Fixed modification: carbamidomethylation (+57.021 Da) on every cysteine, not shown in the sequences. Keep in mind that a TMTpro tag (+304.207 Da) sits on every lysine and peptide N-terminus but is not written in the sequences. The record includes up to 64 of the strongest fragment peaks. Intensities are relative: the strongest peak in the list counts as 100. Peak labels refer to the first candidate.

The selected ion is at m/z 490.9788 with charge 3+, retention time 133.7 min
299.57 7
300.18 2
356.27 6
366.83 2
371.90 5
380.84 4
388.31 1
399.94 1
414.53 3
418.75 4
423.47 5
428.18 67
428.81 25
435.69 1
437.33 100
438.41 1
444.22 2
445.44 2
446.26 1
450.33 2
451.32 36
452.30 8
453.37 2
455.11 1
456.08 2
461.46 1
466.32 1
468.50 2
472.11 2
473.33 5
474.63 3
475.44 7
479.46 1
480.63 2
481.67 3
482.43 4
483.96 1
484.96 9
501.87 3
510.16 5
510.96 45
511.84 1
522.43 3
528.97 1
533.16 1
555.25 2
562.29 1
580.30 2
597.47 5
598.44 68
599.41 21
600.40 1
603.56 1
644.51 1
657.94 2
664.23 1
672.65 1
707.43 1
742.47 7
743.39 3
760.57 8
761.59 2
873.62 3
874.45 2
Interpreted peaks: 451.32 y1 +K, 598.44 y2 +F, 428.18 y5²⁺ +GSL, 484.96 y6²⁺ +L, 760.57 b5, 380.84 b5²⁺, 873.62 b6 +L, 437.33 b6²⁺, 510.96 b7²⁺ +F, 742.47 b5-H2O, 475.44 a2, 452.30 y1 iso1, 599.41 y2 iso1, 743.39 b5-H2O iso1, 761.59 b5 iso1, 874.45 b6 iso1
Possible sequences:
* TPLGSLFK	confident
PTMs: only the fixed ones; Formula: C57[13C]14H117N11[15N]4O17; Intensity explained: 75%; Bond coverage: 5 of 7; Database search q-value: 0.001; Source protein: Coiled-coil domain-containing protein 138 (CCDC138, Q96M89); Position in protein: 76-83; Organism: Homo sapiens; Measured neutral mass: 1469.915 Da

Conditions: The origin of the sample is Homo sapiens. The proteins were cleaved with trypsin. Tandem mass spectra were obtained on Orbitrap Fusion by means of CID fragmentation. MS2 resolution: low (0.5 m/z tolerance).